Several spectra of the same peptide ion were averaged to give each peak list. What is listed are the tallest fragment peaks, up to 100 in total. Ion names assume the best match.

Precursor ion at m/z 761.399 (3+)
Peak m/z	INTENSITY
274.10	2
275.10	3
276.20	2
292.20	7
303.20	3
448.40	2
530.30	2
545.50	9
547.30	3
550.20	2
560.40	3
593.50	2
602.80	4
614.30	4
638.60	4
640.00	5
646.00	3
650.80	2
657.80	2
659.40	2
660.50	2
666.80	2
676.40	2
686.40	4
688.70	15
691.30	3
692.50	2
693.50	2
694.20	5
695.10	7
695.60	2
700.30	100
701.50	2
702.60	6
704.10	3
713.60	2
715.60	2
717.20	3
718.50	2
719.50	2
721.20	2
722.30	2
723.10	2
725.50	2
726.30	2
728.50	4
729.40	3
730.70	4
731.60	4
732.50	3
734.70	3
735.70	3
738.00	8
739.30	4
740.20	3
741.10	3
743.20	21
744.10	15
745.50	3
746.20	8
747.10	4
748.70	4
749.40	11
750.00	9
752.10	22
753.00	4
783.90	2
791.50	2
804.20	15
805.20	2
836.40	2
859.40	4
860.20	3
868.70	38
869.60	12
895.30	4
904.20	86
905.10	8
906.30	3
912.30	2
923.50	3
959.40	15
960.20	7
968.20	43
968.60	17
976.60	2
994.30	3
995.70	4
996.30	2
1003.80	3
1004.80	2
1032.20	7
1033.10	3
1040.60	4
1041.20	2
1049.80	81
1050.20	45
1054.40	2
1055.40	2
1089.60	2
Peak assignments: 686.40 -> y6, 1089.60 -> y9 +FKQ, 545.50 -> y9^2, 804.20 -> y14^2, 868.70 -> y15^2 +E, 904.20 -> y16^2 +A, 968.20 -> y17^2 +Q, 1049.80 -> y18^2 +Y, 700.30 -> y18^3, 738.00 -> y19^3 +L, 547.30 -> b5, 676.40 -> b6 +E
Sequence: ALYQAEAFIADFKQPNEAKK, probability 99%
Monoisotopic mass: 2281.1743 Da
Intensity explained: 48%
Bond coverage: 8 of 19
Source protein: Serine protease inhibitor A3L (Serpina3l, P05544)
Species: Rattus norvegicus

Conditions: Taxon: Rattus norvegicus. Fragmentation used: CID. Fragment m/z values are accurate only to about 0.5.